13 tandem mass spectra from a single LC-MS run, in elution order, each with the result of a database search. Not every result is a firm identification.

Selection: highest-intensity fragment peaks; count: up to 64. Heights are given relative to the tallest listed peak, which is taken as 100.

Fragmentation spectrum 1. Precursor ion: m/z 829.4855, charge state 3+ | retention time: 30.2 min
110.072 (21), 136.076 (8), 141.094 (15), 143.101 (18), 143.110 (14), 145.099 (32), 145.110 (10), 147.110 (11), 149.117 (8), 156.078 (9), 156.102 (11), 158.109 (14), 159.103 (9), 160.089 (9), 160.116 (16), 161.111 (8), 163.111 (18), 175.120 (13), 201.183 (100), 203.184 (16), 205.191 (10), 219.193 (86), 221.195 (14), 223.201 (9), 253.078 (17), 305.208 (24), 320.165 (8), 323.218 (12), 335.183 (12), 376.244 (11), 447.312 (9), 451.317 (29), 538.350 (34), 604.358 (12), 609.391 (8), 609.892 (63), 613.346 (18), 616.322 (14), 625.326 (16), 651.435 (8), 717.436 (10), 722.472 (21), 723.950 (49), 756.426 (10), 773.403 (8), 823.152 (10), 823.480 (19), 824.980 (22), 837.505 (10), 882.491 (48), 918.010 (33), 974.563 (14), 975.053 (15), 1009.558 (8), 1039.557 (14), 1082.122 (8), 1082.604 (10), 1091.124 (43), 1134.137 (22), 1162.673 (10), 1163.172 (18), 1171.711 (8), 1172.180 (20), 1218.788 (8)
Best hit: [+304.2054]-K[+304.2054]RPLDIDSDDAISK[+304.2054] with an M+1 precursor
Conf.: 99%
Fragment annotation: 451.317 y1 +K[+304.2054]; 538.350 y2 +S; 651.435 y3 +I; 722.472 y4 +A; 837.505 y5 +D; 1039.557 y7 +SD; 447.312 b2^2 +[+304.2054]-K[+304.2054]R; 1218.788 b5 +PLD; 609.892 b5^2; 723.950 b7^2 +ID; 824.980 b9^2 +SD; 882.491 b10^2 +D; 918.010 b11^2 +A; 974.563 b12^2 +I; 1009.558 b13-NH3^2; 823.152 precursor-H2O^3; 823.480 precursor-NH3^3

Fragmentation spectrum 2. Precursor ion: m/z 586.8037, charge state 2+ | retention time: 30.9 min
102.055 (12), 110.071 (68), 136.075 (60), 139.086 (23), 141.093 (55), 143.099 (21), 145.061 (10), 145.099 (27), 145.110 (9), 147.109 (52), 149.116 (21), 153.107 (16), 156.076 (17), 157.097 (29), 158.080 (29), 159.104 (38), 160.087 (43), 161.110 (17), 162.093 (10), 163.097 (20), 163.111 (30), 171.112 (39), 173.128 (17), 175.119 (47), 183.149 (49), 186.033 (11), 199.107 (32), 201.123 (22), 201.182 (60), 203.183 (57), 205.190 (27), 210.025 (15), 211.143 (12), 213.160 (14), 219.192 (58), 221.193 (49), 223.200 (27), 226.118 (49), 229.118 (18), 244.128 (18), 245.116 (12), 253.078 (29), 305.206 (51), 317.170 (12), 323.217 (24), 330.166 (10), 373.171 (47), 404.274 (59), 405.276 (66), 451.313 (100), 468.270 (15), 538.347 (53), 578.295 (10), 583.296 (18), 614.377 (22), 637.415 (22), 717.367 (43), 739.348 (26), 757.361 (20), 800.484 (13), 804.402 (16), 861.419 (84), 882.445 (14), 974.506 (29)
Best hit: TPIGSPTGTWR
Conf.: 85%
Not ruled out: something else (15%)
Precursor error: -4.9 ppm
Fragment annotation: 175.119 y1 +R; 717.367 y6; 804.402 y7 +S; 861.419 y8 +G; 974.506 y9 +I; 199.107 b2 +TP; 171.112 a2; 578.295 precursor-NH3^2

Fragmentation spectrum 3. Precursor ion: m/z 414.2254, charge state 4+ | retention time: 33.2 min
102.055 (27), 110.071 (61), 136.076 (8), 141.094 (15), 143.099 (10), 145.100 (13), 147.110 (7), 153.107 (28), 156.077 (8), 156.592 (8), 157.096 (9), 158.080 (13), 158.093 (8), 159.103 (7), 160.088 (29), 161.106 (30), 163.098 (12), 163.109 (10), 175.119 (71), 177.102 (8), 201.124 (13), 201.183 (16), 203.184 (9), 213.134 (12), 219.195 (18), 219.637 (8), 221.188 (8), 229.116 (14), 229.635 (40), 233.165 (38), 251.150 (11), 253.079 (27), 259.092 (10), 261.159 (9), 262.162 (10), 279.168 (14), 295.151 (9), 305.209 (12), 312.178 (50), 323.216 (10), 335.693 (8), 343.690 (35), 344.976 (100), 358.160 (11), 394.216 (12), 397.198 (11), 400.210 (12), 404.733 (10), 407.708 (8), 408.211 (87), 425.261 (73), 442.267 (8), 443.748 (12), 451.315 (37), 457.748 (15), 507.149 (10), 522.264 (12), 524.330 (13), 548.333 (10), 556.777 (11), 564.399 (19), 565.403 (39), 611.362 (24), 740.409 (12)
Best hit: [+304.2054]-H[+15.9949]VEEVESVLHR
Conf.: 70%
Not ruled out: something else (30%)
Fragment annotation: 175.119 y1 +R; 312.178 y2 +H; 156.592 y2^2; 425.261 y3 +L; 213.134 y3^2; 524.330 y4 +V; 611.362 y5 +S; 740.409 y6 +E; 229.635 b1^2 +[+304.2054]-H[+15.9949]; 279.168 b2^2 +V; 343.690 b3^2 +E; 408.211 b4^2 +E; 457.748 b5^2 +V; 522.264 b6^2 +E; 158.093 y1-NH3; 295.151 y2-NH3; 556.777 b7-H2O^2; 201.124 int(VE-CO); 229.116 int(VE); 251.150 int(LH); 259.092 int(EE); 358.160 int(VEE); 102.055 imm E; 110.071 imm H

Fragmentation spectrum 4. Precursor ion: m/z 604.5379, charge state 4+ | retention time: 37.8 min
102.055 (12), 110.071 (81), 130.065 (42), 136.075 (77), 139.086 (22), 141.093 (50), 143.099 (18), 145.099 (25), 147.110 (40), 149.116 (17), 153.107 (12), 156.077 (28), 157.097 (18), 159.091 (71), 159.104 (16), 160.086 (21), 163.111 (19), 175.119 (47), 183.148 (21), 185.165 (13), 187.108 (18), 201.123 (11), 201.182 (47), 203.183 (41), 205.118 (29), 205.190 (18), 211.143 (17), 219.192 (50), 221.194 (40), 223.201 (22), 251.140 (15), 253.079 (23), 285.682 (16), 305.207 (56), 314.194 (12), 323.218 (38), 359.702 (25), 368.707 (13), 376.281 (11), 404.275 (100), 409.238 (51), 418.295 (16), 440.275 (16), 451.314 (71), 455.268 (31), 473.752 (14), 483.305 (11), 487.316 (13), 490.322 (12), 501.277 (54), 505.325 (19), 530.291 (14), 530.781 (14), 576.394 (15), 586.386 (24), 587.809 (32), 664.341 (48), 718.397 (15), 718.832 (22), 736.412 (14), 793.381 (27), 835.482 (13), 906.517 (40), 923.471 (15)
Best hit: K[+304.2054]HGFDGLDM[+15.9949]DWEYPTQR
Conf.: 85%
Not ruled out: [+304.2054]-KHGFDGLDM[+15.9949]DWEYPTQR (10%)
Precursor error: -1.8 ppm
Fragment annotation (top candidate): 175.119 y1 +R; 501.277 y4 +PTQ; 251.140 y4^2; 664.341 y5 +Y; 793.381 y6 +E; 285.682 b2^2 +K[+304.2054]H; 314.194 b3^2 +G; 473.752 b6^2 +FDG; 530.291 b7^2 +L; 587.809 b8^2 +D; 718.832 b10^2 +M[+15.9949]D; 102.055 imm E; 110.071 imm H; 136.075 imm Y; 159.091 imm W; 305.207 intact tag

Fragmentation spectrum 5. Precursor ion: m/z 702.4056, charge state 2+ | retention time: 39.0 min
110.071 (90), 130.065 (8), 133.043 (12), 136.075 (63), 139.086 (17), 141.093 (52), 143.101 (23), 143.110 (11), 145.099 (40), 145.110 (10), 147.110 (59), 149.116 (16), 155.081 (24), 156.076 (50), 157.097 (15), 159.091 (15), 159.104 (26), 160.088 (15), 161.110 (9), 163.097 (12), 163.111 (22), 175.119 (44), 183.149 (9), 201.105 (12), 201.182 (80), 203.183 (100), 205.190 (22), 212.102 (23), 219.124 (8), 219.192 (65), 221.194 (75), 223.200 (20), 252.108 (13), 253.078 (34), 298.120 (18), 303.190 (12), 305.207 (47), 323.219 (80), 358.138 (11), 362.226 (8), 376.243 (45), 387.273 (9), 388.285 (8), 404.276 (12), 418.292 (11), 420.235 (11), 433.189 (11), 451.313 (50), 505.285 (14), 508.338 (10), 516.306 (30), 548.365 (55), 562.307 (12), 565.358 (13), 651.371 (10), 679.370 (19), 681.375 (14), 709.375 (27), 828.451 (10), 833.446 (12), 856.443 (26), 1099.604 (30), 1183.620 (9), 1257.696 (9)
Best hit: [+304.2054]-AEGFFPK[+304.2054]
Conf.: 85%
Not ruled out: something else (15%)
Precursor error: -7.4 ppm
Fragment annotation: 451.313 y1 +K[+304.2054]; 548.365 y2 +P; 376.243 b1 +[+304.2054]-A; 505.285 b2 +E; 562.307 b3 +G; 709.375 b4 +F; 856.443 b5 +F; 681.375 a4; 828.451 a5; 305.207 intact tag

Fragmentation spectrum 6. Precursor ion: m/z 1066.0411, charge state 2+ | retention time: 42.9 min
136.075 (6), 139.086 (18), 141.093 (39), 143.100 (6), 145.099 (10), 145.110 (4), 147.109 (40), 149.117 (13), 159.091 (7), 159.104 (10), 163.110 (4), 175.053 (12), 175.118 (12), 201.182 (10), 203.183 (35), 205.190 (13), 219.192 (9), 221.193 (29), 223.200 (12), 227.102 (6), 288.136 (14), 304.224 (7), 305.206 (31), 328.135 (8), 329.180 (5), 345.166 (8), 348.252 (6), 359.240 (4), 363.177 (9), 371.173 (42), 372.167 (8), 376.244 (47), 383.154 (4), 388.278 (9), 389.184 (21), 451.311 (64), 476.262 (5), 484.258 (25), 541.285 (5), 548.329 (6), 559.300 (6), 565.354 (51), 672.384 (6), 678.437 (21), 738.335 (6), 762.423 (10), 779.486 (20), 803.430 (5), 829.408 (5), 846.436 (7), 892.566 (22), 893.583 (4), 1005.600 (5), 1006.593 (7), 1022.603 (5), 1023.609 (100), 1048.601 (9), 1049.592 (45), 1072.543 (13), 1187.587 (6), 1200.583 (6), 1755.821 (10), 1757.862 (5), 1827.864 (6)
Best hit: [+304.2054]-APEVAGDDGVNQWEALR
Conf.: 55%
Not ruled out: something else (45%)
Fragment annotation: 175.118 y1 +R; 359.240 y3 +AL; 1072.543 y9; 1187.587 y10 +D; 1755.821 y16; 376.244 b1 +[+304.2054]-A; 348.252 a1; 159.091 imm W

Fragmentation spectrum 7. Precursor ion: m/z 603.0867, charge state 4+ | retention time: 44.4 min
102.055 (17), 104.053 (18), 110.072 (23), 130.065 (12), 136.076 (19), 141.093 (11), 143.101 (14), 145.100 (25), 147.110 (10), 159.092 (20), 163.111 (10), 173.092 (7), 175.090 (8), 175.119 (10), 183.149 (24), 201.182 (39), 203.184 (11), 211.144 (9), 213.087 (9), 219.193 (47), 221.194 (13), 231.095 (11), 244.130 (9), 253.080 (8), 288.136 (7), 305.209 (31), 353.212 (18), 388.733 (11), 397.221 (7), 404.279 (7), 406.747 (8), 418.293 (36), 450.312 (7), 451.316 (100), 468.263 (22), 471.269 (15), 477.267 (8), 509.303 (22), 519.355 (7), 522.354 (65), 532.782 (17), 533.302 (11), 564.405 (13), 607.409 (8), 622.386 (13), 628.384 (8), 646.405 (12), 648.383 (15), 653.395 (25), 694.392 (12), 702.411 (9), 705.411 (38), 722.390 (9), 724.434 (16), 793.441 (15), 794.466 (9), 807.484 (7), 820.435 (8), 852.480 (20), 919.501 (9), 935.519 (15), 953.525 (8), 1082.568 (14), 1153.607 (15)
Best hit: [+304.2054]-FGITAATGGLADDHDVLK[+304.2054]
Conf.: 80%
Not ruled out: something else (20%)
Fragment annotation: 451.316 y1 +K[+304.2054]; 564.405 y2 +L; 722.390 y11^2; 509.303 b2 +[+304.2054]-FG; 622.386 b3 +I; 794.466 b5 +TA; 705.411 b4-H2O; 244.130 int(TAA); 110.072 imm H

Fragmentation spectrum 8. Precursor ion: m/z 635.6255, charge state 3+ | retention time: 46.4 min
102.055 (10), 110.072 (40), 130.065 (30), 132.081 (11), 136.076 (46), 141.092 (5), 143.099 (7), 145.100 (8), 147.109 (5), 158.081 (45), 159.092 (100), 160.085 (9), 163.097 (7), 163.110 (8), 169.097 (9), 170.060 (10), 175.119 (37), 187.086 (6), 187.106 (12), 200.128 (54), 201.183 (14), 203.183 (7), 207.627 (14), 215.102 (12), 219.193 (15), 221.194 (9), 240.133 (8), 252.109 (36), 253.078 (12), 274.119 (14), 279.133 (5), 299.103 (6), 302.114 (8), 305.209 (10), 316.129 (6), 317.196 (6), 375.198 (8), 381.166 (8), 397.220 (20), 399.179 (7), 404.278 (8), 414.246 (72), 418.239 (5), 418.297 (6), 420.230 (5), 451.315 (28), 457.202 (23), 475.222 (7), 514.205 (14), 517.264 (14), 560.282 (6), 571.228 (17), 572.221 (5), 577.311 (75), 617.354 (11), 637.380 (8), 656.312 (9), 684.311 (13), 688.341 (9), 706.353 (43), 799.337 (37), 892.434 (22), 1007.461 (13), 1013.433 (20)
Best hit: HNFDGLDVDWEYPAAR
Conf.: 99%
Precursor error: +3.0 ppm
Fragment annotation: 175.119 y1 +R; 317.196 y3 +AA; 414.246 y4 +P; 207.627 y4^2; 577.311 y5 +Y; 706.353 y6 +E; 892.434 y7 +W; 1007.461 y8 +D; 252.109 b2 +HN; 399.179 b3 +F; 514.205 b4 +D; 571.228 b5 +G; 684.311 b6 +L; 799.337 b7 +D; 1013.433 b9 +VD; 397.220 y4-NH3; 560.282 y5-NH3; 688.341 y6-H2O; 381.166 b3-H2O; 656.312 a6; 169.097 int(PA); 187.106 int(DV-CO); 215.102 int(DV); 240.133 int(PAA); 274.119 int(DW-CO); 302.114 int(DW); 316.129 int(WE); 102.055 imm E; 110.072 imm H; 136.076 imm Y; 159.092 imm W

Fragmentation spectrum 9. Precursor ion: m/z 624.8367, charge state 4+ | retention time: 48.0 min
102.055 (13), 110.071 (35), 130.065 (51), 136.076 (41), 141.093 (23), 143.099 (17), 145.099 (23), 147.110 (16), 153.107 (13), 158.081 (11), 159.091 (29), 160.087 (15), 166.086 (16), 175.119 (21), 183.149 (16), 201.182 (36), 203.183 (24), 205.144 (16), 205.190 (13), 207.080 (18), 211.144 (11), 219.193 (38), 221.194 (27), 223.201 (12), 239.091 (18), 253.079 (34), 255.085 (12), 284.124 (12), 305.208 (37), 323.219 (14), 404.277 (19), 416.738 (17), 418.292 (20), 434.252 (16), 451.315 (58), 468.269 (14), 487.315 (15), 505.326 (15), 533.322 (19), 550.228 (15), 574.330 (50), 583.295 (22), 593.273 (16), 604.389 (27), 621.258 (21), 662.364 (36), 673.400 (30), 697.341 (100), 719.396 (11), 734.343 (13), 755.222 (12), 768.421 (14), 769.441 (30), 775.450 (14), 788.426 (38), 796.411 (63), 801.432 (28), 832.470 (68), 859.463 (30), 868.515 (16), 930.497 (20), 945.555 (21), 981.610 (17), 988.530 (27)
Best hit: [+304.2054]-YDNVVPDAEHALVGNK[+304.2054]F
Conf.: 99%
Precursor error: -3.7 ppm
Fragment annotation: 166.086 y1 +F; 769.441 y4 +GNK[+304.2054]; 868.515 y5 +V; 981.610 y6 +L; 801.432 y12^2; 468.269 b1 +[+304.2054]-Y; 583.295 b2 +D; 697.341 b3 +N; 796.411 b4 +V; 284.124 int(PDA); 621.258 int(PDAEHA); 102.055 imm E; 110.071 imm H; 136.076 imm Y

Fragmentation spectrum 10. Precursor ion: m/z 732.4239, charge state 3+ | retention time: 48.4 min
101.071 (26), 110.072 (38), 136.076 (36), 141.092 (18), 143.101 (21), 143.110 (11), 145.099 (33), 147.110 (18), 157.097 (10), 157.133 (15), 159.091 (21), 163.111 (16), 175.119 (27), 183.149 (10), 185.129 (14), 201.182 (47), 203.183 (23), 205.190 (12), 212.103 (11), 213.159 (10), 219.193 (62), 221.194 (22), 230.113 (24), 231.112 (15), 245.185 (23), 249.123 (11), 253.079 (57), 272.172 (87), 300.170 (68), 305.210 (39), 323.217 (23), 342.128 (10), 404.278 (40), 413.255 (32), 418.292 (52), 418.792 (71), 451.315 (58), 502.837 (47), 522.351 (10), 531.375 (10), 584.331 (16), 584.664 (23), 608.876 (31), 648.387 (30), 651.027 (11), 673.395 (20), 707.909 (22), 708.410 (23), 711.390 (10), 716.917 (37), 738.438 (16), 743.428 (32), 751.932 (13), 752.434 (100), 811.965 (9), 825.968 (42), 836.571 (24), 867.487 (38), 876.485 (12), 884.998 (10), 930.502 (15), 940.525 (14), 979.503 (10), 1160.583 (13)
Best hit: [+304.2054]-VK[+304.2054]PAPDESAFTQALL
Conf.: 99%
Precursor error: +1.8 ppm
Fragment annotation: 245.185 y2 +LL; 979.503 y9; 404.278 b1 +[+304.2054]-V; 836.571 b2 +K[+304.2054]; 418.792 b2^2; 502.837 b4^2 +PA; 608.876 b6^2 +PD; 673.395 b7^2 +E; 716.917 b8^2 +S; 752.434 b9^2 +A; 825.968 b10^2 +F; 876.485 b11^2 +T; 940.525 b12^2 +Q; 707.909 b8-H2O^2; 708.410 b8-NH3^2; 743.428 b9-H2O^2; 867.487 b11-H2O^2; 342.128 int(PDE); 101.071 imm Q; 305.210 intact tag

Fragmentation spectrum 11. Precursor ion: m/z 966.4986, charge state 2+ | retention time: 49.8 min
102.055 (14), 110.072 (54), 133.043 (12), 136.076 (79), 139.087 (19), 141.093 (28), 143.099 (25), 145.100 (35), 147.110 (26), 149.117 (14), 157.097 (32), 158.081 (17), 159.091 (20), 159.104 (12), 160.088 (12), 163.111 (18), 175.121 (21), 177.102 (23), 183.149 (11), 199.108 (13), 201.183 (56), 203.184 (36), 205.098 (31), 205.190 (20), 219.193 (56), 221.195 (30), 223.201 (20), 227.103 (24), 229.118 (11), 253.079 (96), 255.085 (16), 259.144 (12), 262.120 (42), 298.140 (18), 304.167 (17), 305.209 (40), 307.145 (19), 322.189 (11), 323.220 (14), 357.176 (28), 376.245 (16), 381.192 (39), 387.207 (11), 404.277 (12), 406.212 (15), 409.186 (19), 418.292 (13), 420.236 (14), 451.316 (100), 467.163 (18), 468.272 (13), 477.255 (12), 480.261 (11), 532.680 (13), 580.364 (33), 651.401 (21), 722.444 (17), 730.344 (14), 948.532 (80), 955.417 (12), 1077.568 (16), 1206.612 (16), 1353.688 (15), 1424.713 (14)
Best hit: GFGFVAFEEPEAAEK[+304.2054]
Conf.: 90%
Precursor error: +10.7 ppm
Fragment annotation: 451.316 y1 +K[+304.2054]; 580.364 y2 +E; 651.401 y3 +A; 722.444 y4 +A; 948.532 y6 +PE; 1077.568 y7 +E; 1206.612 y8 +E; 1353.688 y9 +F; 1424.713 y10 +A; 205.098 b2 +GF; 262.120 b3 +G; 409.186 b4 +F; 177.102 a2; 381.192 a4; 298.140 int(PEA); 304.167 int(GFV); 102.055 imm E

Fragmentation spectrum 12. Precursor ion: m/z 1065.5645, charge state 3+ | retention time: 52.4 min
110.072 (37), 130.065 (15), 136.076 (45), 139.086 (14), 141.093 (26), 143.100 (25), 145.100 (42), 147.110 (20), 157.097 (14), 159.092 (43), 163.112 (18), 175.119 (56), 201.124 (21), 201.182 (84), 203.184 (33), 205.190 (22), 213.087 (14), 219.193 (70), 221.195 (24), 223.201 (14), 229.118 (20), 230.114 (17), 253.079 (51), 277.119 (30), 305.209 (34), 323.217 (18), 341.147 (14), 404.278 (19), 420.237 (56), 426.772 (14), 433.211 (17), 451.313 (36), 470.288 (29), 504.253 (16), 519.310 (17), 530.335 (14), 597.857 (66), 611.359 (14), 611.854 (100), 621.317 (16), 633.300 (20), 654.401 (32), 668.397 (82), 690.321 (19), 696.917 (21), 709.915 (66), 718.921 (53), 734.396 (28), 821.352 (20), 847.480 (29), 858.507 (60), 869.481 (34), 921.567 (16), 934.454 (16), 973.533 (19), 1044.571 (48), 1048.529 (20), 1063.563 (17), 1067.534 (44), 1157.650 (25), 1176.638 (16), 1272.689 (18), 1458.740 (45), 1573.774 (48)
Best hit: not identified

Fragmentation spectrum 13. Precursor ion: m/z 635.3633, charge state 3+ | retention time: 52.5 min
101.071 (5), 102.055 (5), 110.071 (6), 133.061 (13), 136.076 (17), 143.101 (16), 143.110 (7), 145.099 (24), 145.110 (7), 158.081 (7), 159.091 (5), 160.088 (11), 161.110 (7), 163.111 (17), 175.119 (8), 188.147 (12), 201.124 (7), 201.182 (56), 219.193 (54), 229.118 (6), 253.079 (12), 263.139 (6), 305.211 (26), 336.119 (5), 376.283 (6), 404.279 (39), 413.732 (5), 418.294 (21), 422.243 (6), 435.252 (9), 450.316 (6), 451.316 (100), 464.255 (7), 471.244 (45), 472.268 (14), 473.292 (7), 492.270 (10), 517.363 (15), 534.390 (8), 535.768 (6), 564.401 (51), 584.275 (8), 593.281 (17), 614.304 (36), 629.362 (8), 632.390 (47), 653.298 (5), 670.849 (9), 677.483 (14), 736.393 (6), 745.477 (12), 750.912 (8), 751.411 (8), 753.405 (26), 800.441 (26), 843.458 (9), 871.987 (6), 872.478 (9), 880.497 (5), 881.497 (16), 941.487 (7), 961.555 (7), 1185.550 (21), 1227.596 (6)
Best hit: [+304.2054]-VLDITDEDLLK[+304.2054] and a sodium ion in place of a proton (+21.982 Da), position not fixed by the fragments
Conf.: 90%
Fragment annotation: 451.316 y1 +K[+304.2054]; 564.401 y2 +L; 677.483 y3 +L; 472.268 y5^2 +E[+21.9819]D; 750.912 y10^2; 404.279 b1 +[+304.2054]-V; 517.363 b2 +L; 632.390 b3 +D; 745.477 b4 +I; 961.555 b6 +TD; 1227.596 b8 +E[+21.9819]D; 376.283 a1; 629.362 precursor-H2O^3; 305.211 intact tag; 751.411 y10^2 M+1

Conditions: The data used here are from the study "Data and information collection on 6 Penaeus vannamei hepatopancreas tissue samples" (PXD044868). Biological source: Penaeus vannamei. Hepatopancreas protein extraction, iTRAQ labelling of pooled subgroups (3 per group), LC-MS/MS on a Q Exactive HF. Sample details: material: hepatopancreas; treatment: white spot syndrome virus infection; time: 12 h post infection. For digestion, trypsin was used. Spectra were acquired on Q Exactive HF.